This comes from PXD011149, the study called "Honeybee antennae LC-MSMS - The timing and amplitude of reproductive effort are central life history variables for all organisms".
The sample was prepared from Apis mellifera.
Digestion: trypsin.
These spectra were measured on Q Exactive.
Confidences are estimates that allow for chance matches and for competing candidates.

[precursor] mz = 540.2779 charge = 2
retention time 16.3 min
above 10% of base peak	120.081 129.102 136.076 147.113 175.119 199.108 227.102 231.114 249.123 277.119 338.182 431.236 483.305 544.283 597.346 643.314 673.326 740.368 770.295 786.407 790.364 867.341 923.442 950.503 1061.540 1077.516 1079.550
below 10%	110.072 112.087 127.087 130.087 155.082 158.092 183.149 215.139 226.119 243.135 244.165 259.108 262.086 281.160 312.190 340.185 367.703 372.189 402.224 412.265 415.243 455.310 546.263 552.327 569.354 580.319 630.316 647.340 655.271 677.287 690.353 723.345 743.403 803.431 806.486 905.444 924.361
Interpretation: EFLEETRR (confidence 99%)
Intensity explained: 37%
Bond coverage: 5 of 7
From protein: Microtubule-associated protein futsch isoform X1 (LOC409051, A0A7M7L2Y3)
Taxon: Apis mellifera
Neutral mass: 1078.541 Da
Assigned peaks:
- 175.119: y1
- 281.160: y4^2
- 690.353: y5
- 803.431: y6
- 402.224: y6^2
- 950.503: y7
- 277.119: b2
- 905.444: b7
- 158.092: y1-NH3
- 415.243: y3-NH3
- 544.283: y4-NH3
- 673.326: y5-NH3
- 786.407: y6-NH3
- 259.108: b2-H2O
- 372.189: b3-H2O
- 249.123: a2
- 1079.550: p
- 112.087: imm. R-NH3
- 120.081: imm. F